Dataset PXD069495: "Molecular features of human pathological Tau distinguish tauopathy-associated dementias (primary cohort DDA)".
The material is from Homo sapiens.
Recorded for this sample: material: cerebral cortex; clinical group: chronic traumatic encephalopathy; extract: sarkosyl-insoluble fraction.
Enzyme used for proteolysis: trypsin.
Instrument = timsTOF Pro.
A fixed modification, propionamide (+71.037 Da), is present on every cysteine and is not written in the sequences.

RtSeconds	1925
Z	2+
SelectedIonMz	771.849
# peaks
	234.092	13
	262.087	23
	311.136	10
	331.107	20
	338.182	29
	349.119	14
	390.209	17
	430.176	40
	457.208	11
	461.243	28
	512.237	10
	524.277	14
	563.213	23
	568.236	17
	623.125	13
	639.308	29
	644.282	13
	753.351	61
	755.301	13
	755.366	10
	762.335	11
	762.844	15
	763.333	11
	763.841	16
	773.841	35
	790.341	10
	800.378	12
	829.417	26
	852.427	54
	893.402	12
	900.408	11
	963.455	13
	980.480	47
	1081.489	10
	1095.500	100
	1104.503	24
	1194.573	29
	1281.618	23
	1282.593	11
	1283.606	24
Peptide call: CSSVDQVNDSVYR [0.99]
Mods: only the fixed ones
Molecular formula: C62H99N19O25S
Backbone bonds with an ion: 9 of 12
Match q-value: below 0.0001
Source protein: Protein FAM171A1 (FAM171A1, Q5VUB5)
Location: 563-575
Neutral mass: 1541.683 Da
Residues the ladder does not order: C1-S2, S10-V11, Y12-R13
Ions assigned: 234.092 is a2, 262.087 is b2, 331.107 is b3-H2O, 338.182 is y2, 349.119 is b3, 430.176 is b4-H2O, 524.277 is y4, 563.213 is b5, 639.308 is y5, 753.351 is y6, 762.844 is parent-H2O²⁺, 763.333 is parent-NH3²⁺, 763.841 is parent-NH3²⁺ isotope, 790.341 is b7, 852.427 is y7, 963.455 is y8-NH3, 980.480 is y8, 1095.500 is y9, 1194.573 is y10, 1281.618 is y11